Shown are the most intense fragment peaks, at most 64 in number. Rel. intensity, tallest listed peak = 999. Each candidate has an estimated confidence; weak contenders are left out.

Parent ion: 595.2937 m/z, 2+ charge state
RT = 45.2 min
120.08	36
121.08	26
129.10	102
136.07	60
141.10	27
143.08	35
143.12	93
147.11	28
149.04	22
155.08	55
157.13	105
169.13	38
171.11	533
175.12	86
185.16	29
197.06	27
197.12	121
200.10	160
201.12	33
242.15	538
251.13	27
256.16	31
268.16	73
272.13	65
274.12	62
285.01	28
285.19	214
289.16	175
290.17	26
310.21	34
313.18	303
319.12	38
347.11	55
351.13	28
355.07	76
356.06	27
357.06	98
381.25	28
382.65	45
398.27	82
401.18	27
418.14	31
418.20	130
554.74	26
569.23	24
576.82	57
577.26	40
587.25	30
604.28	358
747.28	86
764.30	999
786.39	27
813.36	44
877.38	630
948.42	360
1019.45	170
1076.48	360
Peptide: LGAAIC[Carbamidomethyl]WENR
Assignment confidence: 0.70
Lower-ranked matches: IGAAIC[Carbamidomethyl]WENR, probability 0.30
These differ only by I and L, which have the same mass.
Peaks accounted for for the leading candidate:
120.08	36 <unknown>
121.08	26 <unknown>
129.10	102 <unknown>
136.07	60 <unknown>
141.10	27 <unknown>
143.08	35 <AA internal>
143.12	93 <a2>
147.11	28 <unknown>
149.04	22 <unknown>
155.08	55 <unknown>
157.13	105 <unknown>
169.13	38 <unknown>
171.11	533 <b2>
175.12	86 <y1>
185.16	29 <unknown>
197.06	27 <unknown>
197.12	121 <unknown>
200.10	160 <GAA internal>
201.12	33 <unknown>
242.15	538 <b3>
251.13	27 <unknown>
256.16	31 <AAI internal>
268.16	73 <unknown>
272.13	65 <y2-NH3>
274.12	62 <IC[Carbamidomethyl] internal>
285.01	28 <unknown>
285.19	214 <a4>
289.16	175 <y2>
290.17	26 <unknown>
310.21	34 <unknown>
313.18	303 <b4>
319.12	38 <C[Carbamidomethyl]W-CO internal>
347.11	55 <C[Carbamidomethyl]W internal>
351.13	28 <unknown>
355.07	76 <unknown>
356.06	27 <unknown>
357.06	98 <unknown>
381.25	28 <unknown>
382.65	45 <y5++>
398.27	82 <unknown>
401.18	27 <unknown>
418.14	31 <unknown>
418.20	130 <y3>
554.74	26 <unknown>
569.23	24 <unknown>
576.82	57 <unknown>
577.26	40 <unknown>
587.25	30 <y4-NH3>
604.28	358 <y4>
747.28	86 <y5-NH3>
764.30	999 <y5>
786.39	27 <unknown>
813.36	44 <unknown>
877.38	630 <y6>
948.42	360 <y7>
1019.45	170 <y8>
1076.48	360 <y9>

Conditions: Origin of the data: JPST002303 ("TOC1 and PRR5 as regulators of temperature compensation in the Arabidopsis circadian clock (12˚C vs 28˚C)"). Sample: Arabidopsis thaliana. The digestion used trypsin. Mass spectrometer: Orbitrap Exploris 480. Fragmentation method: HCD.